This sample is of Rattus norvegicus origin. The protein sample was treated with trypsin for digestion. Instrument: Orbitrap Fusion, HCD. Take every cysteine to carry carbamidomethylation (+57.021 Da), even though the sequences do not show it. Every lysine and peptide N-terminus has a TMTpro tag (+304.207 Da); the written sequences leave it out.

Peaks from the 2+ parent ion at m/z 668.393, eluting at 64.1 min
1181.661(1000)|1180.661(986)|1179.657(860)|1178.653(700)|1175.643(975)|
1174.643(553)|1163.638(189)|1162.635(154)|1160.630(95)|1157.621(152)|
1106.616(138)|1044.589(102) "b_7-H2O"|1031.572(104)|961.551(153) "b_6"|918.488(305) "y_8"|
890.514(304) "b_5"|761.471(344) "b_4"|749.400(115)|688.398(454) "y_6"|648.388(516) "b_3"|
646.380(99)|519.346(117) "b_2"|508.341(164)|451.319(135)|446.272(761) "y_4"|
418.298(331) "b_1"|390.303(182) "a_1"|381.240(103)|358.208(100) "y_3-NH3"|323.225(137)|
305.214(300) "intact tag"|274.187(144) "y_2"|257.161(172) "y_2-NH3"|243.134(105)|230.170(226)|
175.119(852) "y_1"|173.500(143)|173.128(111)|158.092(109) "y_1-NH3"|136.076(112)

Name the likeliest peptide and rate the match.
LTELEATVR
Reliability: 99%